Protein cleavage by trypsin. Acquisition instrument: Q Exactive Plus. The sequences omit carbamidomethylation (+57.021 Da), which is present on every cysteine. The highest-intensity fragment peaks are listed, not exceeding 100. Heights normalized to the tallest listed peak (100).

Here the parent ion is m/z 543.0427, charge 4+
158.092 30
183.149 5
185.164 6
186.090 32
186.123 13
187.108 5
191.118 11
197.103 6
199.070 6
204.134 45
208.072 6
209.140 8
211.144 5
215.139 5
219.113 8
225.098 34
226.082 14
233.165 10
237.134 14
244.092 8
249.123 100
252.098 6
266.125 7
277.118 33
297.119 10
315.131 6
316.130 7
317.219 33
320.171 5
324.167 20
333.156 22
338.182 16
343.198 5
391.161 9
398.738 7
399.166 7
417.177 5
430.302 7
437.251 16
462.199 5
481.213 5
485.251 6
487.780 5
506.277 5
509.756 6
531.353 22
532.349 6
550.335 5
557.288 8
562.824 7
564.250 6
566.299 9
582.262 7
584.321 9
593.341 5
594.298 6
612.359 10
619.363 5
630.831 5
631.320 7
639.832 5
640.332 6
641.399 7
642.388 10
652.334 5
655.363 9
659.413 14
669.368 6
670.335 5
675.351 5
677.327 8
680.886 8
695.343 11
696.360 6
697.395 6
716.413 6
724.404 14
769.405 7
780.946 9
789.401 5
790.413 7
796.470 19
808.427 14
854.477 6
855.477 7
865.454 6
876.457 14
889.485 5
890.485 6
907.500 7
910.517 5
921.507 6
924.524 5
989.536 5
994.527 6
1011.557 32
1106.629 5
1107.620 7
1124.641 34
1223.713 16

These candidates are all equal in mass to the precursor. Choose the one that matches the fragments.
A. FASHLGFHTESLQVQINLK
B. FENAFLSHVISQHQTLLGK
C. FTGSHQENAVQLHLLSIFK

Which one? B, FENAFLSHVISQHQTLLGK. b and y ions that find a matching peak: 2 for A, 21 for B and 3 for C.

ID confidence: very high
Annotation:
  186.123 y2-H2O
  187.108 y2-NH3
  191.118 internal AF-CO
  197.103 internal SH-CO
  204.134 y2
  209.140 internal HV-CO
  215.139 internal TL
  219.113 internal AF
  225.098 internal SH
  226.082 internal EN-H2O
  237.134 internal HV
  244.092 internal EN
  249.123 a2
  266.125 internal QH
  277.118 b2
  297.119 internal ENA-H2O
  315.131 internal ENA
  317.219 y3
  320.171 internal LSH-H2O
  324.167 internal SHV
  333.156 internal NAF
  338.182 internal LSH
  343.198 internal QTL
  391.161 b3
  398.738 y7^2
  430.302 y4
  437.251 internal LSHV
  462.199 b4
  481.213 internal SQHQ
  485.251 internal FLSH
  506.277 y9^2
  531.353 y5
  562.824 y10^2
  612.359 y11^2
  641.399 y6-H2O
  642.388 y6-NH3
  659.413 y6
  680.886 y12^2
  724.404 y13^2
  780.946 y14^2
  796.470 y7
  854.477 y15^2
  907.500 y8-NH3
  924.524 y8
  994.527 y9-NH3
  1011.557 y9
  1106.629 y10-H2O
  1107.620 y10-NH3
  1124.641 y10
  1223.713 y11